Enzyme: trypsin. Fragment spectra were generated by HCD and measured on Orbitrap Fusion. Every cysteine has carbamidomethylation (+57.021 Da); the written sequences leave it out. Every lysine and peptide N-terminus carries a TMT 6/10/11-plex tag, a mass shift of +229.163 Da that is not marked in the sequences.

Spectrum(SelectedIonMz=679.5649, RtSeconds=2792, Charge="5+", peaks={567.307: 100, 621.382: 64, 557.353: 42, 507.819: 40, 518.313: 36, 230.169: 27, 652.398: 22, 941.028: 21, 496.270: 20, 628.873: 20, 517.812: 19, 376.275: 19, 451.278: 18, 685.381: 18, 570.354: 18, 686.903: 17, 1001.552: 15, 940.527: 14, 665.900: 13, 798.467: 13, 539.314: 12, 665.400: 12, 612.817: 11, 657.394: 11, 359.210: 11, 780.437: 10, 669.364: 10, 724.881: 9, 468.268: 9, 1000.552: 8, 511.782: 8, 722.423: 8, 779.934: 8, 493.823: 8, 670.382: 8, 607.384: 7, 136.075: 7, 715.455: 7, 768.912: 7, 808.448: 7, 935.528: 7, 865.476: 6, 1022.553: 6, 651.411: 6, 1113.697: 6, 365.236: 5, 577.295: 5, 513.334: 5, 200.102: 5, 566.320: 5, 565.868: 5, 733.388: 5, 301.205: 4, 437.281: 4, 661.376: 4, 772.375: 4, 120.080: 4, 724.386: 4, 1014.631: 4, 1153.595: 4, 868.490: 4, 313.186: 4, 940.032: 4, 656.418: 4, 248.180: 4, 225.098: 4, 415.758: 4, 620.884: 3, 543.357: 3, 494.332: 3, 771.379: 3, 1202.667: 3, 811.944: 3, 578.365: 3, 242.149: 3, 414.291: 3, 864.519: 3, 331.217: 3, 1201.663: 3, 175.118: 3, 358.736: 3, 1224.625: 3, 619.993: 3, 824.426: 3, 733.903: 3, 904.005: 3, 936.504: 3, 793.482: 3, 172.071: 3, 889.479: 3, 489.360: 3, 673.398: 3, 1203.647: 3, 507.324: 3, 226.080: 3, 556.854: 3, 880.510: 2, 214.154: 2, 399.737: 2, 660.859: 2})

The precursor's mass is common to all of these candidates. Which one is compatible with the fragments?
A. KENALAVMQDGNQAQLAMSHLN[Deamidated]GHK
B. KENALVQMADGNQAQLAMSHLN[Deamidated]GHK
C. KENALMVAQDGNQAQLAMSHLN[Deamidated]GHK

The answer is B, KENALVQMADGNQAQLAMSHLN[Deamidated]GHK. Matched b and y ions per candidate: 26 for A, 30 for B and 26 for C.

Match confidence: secure, 99%
Interpreted peaks: 172.071 -> GN internal; 200.102 -> QA internal; 214.154 -> QL-CO internal; 225.098 -> SH internal; 230.169 -> tag ion; 242.149 -> QL internal; 313.186 -> AQL internal; 358.736 -> b2^2; 376.275 -> y1; 399.737 -> y5^2; 415.758 -> b3^2; 451.278 -> b4^2; 468.268 -> y6^2; 507.819 -> b5^2; 511.782 -> y7^2; 513.334 -> y2; 557.353 -> b6^2; 570.354 -> y3; 577.295 -> y8^2; 612.817 -> y9^2; 621.382 -> b7^2; 660.859 -> y10-NH3^2; 669.364 -> y10^2; 685.381 -> y4; 686.903 -> b8^2; 722.423 -> b9^2; 724.386 -> y11-H2O^2; 724.881 -> y11-NH3^2; 733.388 -> y11^2; 768.912 -> y12^2; 779.934 -> b10^2; 780.437 -> b10^2 iso1; 798.467 -> y5; 808.448 -> b11^2; 824.426 -> y13-NH3^2; 865.476 -> b12^2; 935.528 -> y6; 1014.631 -> b5; 1022.553 -> y7; 1113.697 -> b6; 1153.595 -> y8; 1224.625 -> y9